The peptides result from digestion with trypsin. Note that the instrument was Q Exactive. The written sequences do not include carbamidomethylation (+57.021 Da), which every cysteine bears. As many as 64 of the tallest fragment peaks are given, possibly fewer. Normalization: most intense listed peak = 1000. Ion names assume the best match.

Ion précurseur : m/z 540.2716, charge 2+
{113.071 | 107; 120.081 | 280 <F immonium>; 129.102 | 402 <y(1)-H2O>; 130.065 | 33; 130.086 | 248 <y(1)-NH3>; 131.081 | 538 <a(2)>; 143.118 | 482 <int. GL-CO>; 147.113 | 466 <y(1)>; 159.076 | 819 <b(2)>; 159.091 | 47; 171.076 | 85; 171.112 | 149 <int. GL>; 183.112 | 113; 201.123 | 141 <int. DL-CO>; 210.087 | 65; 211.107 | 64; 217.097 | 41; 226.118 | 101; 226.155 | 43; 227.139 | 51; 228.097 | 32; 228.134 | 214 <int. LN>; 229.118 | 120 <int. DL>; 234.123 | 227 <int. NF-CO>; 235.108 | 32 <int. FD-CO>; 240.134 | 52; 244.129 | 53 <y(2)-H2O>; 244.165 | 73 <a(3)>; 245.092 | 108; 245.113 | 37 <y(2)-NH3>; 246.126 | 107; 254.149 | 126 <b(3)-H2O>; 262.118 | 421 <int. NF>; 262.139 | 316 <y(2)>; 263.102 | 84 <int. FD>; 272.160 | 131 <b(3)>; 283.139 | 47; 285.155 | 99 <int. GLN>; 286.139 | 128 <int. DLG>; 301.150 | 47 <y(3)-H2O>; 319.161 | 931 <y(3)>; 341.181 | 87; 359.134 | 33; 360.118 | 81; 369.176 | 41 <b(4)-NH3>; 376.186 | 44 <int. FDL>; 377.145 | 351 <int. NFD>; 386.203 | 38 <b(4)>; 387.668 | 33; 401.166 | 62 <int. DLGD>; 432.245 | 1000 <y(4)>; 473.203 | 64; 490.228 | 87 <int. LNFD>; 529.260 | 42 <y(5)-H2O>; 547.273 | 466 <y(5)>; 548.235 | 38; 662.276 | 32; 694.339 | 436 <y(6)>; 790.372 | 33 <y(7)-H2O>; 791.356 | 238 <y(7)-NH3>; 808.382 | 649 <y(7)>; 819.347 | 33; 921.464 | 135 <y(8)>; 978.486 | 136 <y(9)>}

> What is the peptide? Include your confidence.
- TGLNFDLGDK | high

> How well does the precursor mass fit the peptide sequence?
Expected m/z 540.2720; deviation -0.8 ppm.

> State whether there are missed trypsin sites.
There are none.